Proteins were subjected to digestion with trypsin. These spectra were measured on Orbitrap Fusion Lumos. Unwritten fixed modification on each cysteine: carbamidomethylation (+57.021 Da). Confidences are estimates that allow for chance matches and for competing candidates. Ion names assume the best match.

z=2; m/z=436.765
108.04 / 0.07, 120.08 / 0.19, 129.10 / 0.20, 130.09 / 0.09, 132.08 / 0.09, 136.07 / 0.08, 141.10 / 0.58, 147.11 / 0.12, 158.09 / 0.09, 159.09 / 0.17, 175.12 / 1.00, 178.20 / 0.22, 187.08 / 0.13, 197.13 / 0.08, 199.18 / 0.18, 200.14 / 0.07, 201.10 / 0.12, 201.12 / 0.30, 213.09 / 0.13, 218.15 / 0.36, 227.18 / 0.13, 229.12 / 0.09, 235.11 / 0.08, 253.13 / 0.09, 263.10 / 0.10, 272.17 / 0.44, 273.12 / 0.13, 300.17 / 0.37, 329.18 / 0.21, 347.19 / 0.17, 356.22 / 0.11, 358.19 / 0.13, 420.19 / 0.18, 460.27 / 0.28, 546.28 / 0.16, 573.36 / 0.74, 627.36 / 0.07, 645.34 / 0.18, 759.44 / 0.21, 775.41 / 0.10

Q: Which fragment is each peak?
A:
| m/z | ion |
|---|---|
| 147.11 | y1 |
| 218.15 | y2 |
| 347.19 | y3 |
| 460.27 | y4 |
| 573.36 | y5 |
| 759.44 | y6 |
| 300.17 | b2 |
| 129.10 | y1-H2O |
| 130.09 | y1-NH3 |
| 200.14 | y2-H2O |
| 201.12 | y2-NH3 |
| 329.18 | y3-H2O |
| 272.17 | a2 |
| 199.18 | internal II-CO |
| 227.18 | internal II |
| 356.22 | internal IIE |
| 159.09 | immonium W |

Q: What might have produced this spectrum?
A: {"LWIIEAK": "near certain"}

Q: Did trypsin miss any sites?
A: No site was missed.

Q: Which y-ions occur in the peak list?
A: y1, y2, y3, y4, y5 and y6.

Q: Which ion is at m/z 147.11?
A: The peak at m/z 147.11 is the ion y1, which here means the last residue (K), charge 1+.

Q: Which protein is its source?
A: Ras GTPase-activating protein nGAP (RASAL2, Q9UJF2), residues 173 to 179.